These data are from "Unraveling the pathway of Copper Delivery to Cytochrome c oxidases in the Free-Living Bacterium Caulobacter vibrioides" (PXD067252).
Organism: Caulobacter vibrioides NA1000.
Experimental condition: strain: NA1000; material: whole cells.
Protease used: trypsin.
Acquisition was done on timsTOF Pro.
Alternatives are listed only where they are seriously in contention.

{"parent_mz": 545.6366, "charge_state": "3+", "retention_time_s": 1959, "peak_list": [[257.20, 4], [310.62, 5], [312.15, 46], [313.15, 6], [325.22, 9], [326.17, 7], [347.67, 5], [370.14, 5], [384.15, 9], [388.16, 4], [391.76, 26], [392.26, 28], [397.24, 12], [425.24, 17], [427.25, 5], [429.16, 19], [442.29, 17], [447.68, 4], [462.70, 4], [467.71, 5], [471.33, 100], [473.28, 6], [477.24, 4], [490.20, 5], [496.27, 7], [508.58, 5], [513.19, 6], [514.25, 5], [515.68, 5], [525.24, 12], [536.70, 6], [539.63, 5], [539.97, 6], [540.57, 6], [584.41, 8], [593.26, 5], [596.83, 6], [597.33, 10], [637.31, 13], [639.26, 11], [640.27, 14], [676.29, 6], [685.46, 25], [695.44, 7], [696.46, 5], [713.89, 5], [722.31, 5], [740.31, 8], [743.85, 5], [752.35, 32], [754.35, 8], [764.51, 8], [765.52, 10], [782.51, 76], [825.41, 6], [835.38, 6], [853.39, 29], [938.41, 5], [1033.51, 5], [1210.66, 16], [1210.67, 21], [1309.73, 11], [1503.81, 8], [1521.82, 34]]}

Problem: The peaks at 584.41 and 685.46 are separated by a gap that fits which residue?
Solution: Gap: 101.05 | Match: threonine (T) | Residue mass: 101.05

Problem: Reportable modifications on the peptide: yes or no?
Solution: No modifications to list.

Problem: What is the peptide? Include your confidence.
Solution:
  IPDVPDDTPTIPVKK (confident)

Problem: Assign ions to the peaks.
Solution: 471.33 is y4 | 584.41 is y5 | 685.46 is y6 | 782.51 is y7 | 391.76 is y7++ | 442.29 is y8++ | 1210.67 is y11 | 1309.73 is y12 | 1521.82 is y14 | 326.17 is b3 | 425.24 is b4 | 637.31 is b6 | 752.35 is b7 | 853.39 is b8 | 257.20 is y2-H2O | 764.51 is y7-H2O | 596.83 is y11-H2O++ | 597.33 is y11-NH3++ | 1503.81 is y14-H2O | 835.38 is b8-H2O | 397.24 is a4 | 539.63 is precursor-H2O+++ | 539.97 is precursor-NH3+++ | 312.15 is internal PDV | 325.22 is internal PVK | 429.16 is internal PDDT

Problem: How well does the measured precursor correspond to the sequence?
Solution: Since the calculated m/z is 545.6382, the error works out to -2.9 ppm.